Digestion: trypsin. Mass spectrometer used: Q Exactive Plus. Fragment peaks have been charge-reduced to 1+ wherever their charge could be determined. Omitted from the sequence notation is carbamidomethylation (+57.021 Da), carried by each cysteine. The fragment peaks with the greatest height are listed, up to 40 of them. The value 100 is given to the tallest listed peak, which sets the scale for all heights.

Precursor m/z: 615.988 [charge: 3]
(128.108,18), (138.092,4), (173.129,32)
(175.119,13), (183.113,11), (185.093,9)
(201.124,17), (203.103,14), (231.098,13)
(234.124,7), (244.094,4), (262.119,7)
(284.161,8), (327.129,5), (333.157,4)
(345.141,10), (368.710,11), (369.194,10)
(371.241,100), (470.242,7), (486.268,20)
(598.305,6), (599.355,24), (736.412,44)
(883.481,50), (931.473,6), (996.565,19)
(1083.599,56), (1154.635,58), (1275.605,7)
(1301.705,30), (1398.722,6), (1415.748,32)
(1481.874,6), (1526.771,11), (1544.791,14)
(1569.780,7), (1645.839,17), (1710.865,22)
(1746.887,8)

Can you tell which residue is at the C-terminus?
Arginine [R].

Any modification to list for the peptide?
No.

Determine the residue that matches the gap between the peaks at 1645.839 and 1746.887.
Subtraction gives 101.048, which matches the residue mass of threonine (T) (101.048).

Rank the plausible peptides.
VTTENFASLFHIDPVR, probability 0.99

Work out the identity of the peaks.
m/z 173.129: a2
m/z 175.119: y1
m/z 183.113: b2-H2O
m/z 185.093: int. TT-H2O
m/z 201.124: b2
m/z 203.103: int. TT
m/z 231.098: int. TE
m/z 234.124: int. NF-CO
m/z 244.094: int. EN
m/z 262.119: int. NF
m/z 284.161: b3-H2O
m/z 327.129: int. TEN-H2O
m/z 333.157: int. NFA
m/z 345.141: int. TEN
m/z 368.710: y6²⁺
m/z 371.241: y3
m/z 486.268: y4
m/z 599.355: y5
m/z 736.412: y6
m/z 883.481: y7
m/z 996.565: y8
m/z 1083.599: y9
m/z 1154.635: y10
m/z 1301.705: y11
m/z 1398.722: y12-NH3
m/z 1415.748: y12
m/z 1526.771: y13-H2O
m/z 1544.791: y13
m/z 1645.839: y14
m/z 1746.887: y15